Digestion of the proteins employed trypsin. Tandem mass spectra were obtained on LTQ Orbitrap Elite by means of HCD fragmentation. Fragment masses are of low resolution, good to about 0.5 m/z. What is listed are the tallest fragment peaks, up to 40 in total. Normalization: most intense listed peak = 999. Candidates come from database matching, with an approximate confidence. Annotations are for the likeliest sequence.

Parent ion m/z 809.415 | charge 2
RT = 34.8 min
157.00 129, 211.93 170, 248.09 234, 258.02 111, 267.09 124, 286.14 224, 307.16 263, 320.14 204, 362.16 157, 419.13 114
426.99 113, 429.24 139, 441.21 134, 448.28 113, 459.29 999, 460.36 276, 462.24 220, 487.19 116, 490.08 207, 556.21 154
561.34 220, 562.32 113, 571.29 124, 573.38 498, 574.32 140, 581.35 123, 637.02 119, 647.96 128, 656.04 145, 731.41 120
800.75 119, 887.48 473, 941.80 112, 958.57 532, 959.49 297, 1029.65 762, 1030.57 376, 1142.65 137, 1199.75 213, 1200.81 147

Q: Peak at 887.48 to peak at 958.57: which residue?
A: The two peaks differ by 71.09; this matches alanine (A), residue mass 71.04.

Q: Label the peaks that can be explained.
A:
  248.09 y2
  362.16 y3
  459.29 y4
  573.38 y5
  887.48 y8
  958.57 y9
  1029.65 y10
  1142.65 y11
  1199.75 y12
  157.00 b2
  419.13 b4
  731.41 b8
  441.21 y4-H2O
  286.14 b3-H2O
  571.29 b6-H2O
  448.28 a5
  561.34 a6
  800.75 precursor-H2O++
  460.36 y4 M+1
  574.32 y5 M+1
  959.49 y9 M+1
  1030.57 y10 M+1
  1200.81 y12 M+1

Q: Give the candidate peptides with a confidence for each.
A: VGFDGLAANSINPNTK, 0.99

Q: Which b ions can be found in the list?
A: b2, b4 and b8.

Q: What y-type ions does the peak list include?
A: y2, y3, y4, y5, y8, y9, y10, y11 and y12.

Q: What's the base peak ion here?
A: The peak at m/z 459.29 comes from y4, that is, the last 4 residues (PNTK), charge 1+.

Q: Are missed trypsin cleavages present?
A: Zero.